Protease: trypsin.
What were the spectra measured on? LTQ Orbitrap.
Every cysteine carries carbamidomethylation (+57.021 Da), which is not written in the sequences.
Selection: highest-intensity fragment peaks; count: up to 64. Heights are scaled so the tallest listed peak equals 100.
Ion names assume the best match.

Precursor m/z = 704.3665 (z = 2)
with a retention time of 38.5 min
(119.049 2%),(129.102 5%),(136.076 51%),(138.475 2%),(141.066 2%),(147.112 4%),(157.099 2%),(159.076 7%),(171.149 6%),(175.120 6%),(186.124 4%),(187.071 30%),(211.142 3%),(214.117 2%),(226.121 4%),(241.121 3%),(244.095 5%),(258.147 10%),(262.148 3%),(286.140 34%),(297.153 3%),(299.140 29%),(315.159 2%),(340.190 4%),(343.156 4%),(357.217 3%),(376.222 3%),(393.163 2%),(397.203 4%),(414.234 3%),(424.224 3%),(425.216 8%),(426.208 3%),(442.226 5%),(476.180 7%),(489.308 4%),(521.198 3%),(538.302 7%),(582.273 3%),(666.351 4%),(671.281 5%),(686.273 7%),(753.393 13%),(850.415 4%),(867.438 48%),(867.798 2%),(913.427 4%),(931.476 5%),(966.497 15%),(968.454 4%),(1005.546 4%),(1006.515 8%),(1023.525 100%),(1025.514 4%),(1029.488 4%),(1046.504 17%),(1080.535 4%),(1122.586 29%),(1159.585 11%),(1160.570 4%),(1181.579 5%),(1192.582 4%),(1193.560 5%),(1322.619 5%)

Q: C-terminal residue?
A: Arginine, R.

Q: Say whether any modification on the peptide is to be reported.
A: Modifications to report: none.

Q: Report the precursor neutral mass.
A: Subtract 1.00728 from the m/z and multiply the result by 2: 1406.718 Da.

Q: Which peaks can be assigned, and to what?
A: y1 +R (175.120), y2 +S (262.148), y3 +Y (425.216), y4 +I (538.302), y5 +Q (666.351), y6 +S (753.393), y7 +N (867.438), y8 +V (966.497), y9 +G (1023.525), y10 +V (1122.586), b2 +GE (187.071), b3 +V (286.140), b5 +VG (442.226), y7-NH3 (850.415), y9-NH3 (1006.515), b5-H2O (424.224), a2 (159.076), a3 (258.147), a5 (414.234), VG-CO internal (129.102), VG internal (157.099), Imm-Y (136.076)

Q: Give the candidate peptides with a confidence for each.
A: GEVVGVNSQIYSR
Probability: 99%

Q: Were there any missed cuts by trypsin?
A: There are none.

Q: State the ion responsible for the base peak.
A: m/z 1023.525 is y9: the last 9 residues (GVNSQIYSR), charge 1+.